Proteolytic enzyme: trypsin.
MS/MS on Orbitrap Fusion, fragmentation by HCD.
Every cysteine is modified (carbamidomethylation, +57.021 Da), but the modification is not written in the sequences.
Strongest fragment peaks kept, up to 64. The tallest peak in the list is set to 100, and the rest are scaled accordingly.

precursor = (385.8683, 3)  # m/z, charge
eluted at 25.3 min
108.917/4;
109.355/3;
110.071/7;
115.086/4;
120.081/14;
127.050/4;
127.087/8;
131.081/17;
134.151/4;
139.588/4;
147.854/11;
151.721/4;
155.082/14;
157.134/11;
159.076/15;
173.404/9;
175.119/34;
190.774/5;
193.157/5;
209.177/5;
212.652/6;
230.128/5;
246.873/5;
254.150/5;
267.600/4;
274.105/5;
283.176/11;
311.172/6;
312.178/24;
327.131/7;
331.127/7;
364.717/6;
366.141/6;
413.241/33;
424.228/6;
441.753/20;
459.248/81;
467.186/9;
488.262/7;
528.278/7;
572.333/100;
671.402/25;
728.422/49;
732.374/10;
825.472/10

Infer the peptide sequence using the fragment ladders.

Precursor m/z 385.8683 at 3+ works out to 1154.583 Da neutral mass.

The y ions, taken from the C-terminus, build up from water plus a proton (19.018):
y1 175.119: +156.101 = R
y2 312.178: +137.059 = H
y3 459.248: +147.070 = F
y4 572.333: +113.085 = L/I
y5 671.402: +99.069 = V
y6 728.422: +57.020 = G
y7 825.472: +97.050 = P
From the last y ion up to MH+: 330.12 = an unassigned stretch

Starting from a proton (1.007), the b series reads from the N-terminus:
b2 159.076: +158.069 = a gap consistent with A + S, or G + T
b3 274.105: +115.029 = D
b4 331.127: +57.022 = G

These singly charged ions give only part of the sequence: {158.069}DGPGVLFHR. L stands for leucine or isoleucine, which have the same mass.

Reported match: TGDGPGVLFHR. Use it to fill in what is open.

TG weighs 158.069, for the gap of 158.069.
Whole peptide: calculated 1154.583 Da, measured 1154.583.

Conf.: 0.99
Annotated peaks:
110.071 immonium H
120.081 immonium F
127.087 internal-GP-CO
131.081 a2
155.082 internal-GP
159.076 b2
175.119 y1
230.128 y3++
254.150 internal-PGV
274.105 b3
311.172 internal-GPGV
312.178 y2
327.131 internal-GDGP
331.127 b4
364.717 y6++
413.241 y7++
441.753 y8++
459.248 y3
467.186 b6-H2O
572.333 y4
671.402 y5
728.422 y6
825.472 y7